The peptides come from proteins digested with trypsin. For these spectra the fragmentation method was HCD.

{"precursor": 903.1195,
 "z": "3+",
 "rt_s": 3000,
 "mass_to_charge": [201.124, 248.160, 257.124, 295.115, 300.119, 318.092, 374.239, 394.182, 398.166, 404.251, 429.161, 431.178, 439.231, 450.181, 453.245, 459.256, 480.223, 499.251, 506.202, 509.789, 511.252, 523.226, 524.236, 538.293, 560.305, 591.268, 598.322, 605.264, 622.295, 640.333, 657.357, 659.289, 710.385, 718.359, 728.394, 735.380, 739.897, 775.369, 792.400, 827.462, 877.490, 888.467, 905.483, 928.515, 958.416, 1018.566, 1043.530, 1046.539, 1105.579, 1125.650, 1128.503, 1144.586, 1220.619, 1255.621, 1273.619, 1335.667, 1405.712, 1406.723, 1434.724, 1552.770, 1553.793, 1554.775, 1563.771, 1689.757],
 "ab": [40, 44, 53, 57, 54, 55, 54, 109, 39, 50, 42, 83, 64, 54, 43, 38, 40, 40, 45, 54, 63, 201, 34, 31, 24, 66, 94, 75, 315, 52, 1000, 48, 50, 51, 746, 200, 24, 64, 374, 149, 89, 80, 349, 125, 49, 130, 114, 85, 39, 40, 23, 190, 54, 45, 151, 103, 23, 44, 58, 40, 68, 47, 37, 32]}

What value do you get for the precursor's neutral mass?
The expression (m/z − 1.00728) × 3 evaluates to 2706.337 Da.

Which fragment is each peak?
m/z 201.12: int. LS
m/z 295.12: b2
m/z 318.09: int. SDD
m/z 374.24: y3
m/z 394.18: b3
m/z 398.17: int. PGEN
m/z 431.18: int. LSDD
m/z 453.25: b8++
m/z 506.20: b4-NH3
m/z 509.79: b9++
m/z 511.25: int. PGENL
m/z 523.23: b4
m/z 560.31: y5
m/z 605.26: b5-NH3
m/z 622.30: b5
m/z 640.33: y6-NH3
m/z 657.36: y6
m/z 710.39: y7-H2O
m/z 718.36: b6-NH3
m/z 728.39: y7
m/z 735.38: b6
m/z 775.37: b7-NH3
m/z 792.40: b7
m/z 827.46: y8
m/z 877.49: a8
m/z 888.47: b8-NH3
m/z 905.48: b8
m/z 928.52: y9
m/z 1018.57: b9
m/z 1043.53: y10
m/z 1144.59: y11
m/z 1220.62: b11
m/z 1255.62: y12-H2O
m/z 1273.62: y12
m/z 1335.67: b12
m/z 1406.72: a13
m/z 1434.72: b13
m/z 1563.77: b14

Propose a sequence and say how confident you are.
(+43.01)-HNVEVLGILSDDVETDTVAPGENLK
Match confidence: firm, 99%

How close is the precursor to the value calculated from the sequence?
Calculation gives m/z 903.1189, hence an error of +0.7 ppm.

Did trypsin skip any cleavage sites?
Missed cleavages: none.

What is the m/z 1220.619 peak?
The signal at m/z 1220.619 corresponds to b11, namely the first 11 residues (HNVEVLGILSD), charge 1+.

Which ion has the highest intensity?
m/z: 657.357 | Ion: y6 | Description: the last 6 residues (PGENLK), charge 1+